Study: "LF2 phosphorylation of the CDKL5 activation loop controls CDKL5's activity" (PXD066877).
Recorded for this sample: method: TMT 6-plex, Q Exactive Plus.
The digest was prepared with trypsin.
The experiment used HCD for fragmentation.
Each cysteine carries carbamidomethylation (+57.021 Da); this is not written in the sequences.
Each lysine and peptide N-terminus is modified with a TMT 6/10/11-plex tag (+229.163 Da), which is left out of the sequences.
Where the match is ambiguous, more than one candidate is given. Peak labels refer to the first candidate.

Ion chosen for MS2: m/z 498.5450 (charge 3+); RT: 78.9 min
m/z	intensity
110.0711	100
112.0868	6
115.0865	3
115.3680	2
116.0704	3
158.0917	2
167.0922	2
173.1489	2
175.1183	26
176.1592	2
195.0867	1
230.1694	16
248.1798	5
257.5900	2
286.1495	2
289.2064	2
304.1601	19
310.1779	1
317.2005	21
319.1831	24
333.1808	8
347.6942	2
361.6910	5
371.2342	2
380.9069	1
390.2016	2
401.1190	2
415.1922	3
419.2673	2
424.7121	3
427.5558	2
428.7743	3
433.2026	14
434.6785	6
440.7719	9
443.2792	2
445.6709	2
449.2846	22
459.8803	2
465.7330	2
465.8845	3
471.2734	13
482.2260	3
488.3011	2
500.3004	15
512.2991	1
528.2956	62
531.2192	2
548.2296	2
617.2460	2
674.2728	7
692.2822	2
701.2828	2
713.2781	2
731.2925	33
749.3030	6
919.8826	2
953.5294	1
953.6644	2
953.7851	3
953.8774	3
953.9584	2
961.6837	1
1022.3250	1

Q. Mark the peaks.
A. 175.1183 y1; 304.1601 y2; 433.2026 y3; 548.2296 y4; 317.2005 b1; 471.2734 b3; 528.2956 b4; 333.1808 b5^2; 361.6910 b6^2; 390.2016 b7^2; 531.2192 b9^2; 158.0917 y1-NH3; 286.1495 y2-H2O; 415.1922 y3-H2O; 617.2460 y5-H3PO4; 674.2728 y6-H3PO4; 731.2925 y7-H3PO4; 434.6785 y8-H3PO4^2; 424.7121 b8-H3PO4^2; 482.2260 b9-H3PO4^2; 289.2064 a1; 443.2792 a3; 500.3004 a4; 465.8845 parent-H3PO4^3; 167.0922 internal GH-CO; 195.0867 internal GH; 110.0711 immonium H; 112.0868 immonium R-NH3; 230.1694 intact tag

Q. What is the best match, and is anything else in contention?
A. SPGGHGGS(ph)DEER - 99%

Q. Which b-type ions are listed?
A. b1, b3, b4, b5, b6, b7 and b9.

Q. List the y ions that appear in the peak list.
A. y1, y2, y3 and y4.

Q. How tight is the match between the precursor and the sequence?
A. The deviation from the calculated m/z of 498.5455 is -1.0 ppm.